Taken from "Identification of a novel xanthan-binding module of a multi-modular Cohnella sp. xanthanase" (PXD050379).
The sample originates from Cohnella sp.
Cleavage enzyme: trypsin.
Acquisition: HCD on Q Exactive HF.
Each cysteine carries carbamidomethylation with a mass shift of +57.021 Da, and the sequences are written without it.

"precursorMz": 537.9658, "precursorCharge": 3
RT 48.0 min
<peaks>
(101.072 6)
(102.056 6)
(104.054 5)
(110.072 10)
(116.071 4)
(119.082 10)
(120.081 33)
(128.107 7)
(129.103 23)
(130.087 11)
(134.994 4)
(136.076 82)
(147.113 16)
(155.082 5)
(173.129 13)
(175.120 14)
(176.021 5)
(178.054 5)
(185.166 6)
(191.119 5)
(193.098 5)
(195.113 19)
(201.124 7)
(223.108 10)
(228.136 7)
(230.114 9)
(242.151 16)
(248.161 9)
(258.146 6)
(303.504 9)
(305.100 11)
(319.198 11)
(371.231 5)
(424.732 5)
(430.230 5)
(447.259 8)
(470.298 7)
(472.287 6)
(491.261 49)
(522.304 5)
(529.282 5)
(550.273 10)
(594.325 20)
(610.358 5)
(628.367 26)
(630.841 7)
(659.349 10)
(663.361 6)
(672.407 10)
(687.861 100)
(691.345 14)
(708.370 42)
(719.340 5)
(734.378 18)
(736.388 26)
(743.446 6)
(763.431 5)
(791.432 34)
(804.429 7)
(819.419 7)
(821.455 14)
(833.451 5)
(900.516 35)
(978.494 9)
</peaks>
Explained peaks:
| m/z | ion |
|---|---|
| 147.11 | y1 +K |
| 248.16 | y2 +T |
| 319.20 | y3 +A |
| 447.26 | y4 +Q |
| 594.33 | y5 +F |
| 708.37 | y6 +N |
| 821.46 | y7 +L |
| 258.15 | b2 +KE |
| 371.23 | b3 +L |
| 470.30 | b4 +V |
| 628.37 | b6 +TG |
| 791.43 | b7 +Y |
| 129.10 | y1-18 |
| 130.09 | y1-17 |
| 116.07 | y2-17^2+ |
| 430.23 | y4-17 |
| 691.35 | y6-17 |
| 804.43 | y7-17 |
| 610.36 | b6-18 |
| 101.07 | immonium Q |
| 102.06 | immonium E |
| 120.08 | immonium F |
| 136.08 | immonium Y |
Rank 1: KELVTGYLNFQATK - confident, 99%
Mods: none
Precursor error: +5.4 ppm
Share of listed intensity explained: 44%
Backbone bonds with an ion: 11 of 13
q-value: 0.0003
Precursor neutral mass: 1610.876 Da